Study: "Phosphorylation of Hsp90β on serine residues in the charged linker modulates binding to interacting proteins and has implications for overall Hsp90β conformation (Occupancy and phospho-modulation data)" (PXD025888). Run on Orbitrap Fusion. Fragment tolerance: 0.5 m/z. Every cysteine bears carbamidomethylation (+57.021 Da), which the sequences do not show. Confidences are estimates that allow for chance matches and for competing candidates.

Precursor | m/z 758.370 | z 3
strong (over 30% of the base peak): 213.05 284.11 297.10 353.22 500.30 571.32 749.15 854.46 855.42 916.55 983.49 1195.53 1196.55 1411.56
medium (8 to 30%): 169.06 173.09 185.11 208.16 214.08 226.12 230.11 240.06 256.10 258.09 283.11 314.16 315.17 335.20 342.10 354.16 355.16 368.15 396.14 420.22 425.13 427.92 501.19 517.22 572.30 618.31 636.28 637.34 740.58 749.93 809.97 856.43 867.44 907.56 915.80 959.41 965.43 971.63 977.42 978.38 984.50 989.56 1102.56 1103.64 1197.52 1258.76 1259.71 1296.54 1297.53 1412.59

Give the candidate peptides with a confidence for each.
AAATQPDAK(+8)DTPDEPWAFPAR(+10)
Confidence: near certain

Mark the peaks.
y1 185.11
y2 256.10
y3 353.22
y4 500.30
y5 571.32
y7 854.46
y7++ 427.92
y8 983.49
y10 1195.53
y11 1296.54
y12 1411.56
y14++ 809.97
y15++ 867.44
y16++ 915.80
b4 315.17
b10 977.42
y3-H2O 335.20
y8-H2O 965.43
b4-H2O 297.10
b5-H2O 425.13
b10-H2O 959.41
y3 isotope 354.16
y4 isotope 501.19
y5 isotope 572.30
y7 isotope 855.42
b10 isotope 978.38
y8 isotope 984.50
y10 isotope 1196.55
y11 isotope 1297.53
y12 isotope 1412.59

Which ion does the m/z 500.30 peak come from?
m/z 500.30 represents y4, namely the last 4 residues (FPAR), charge 1+.

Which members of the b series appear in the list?
b4 and b10.

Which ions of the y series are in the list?
y1, y2, y3, y4, y5, y7, y8, y10, y11, y12, y14, y15 and y16.

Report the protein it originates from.
Staphylococcal nuclease domain-containing protein 1 (SND1, Q7KZF4), residues 63 to 83.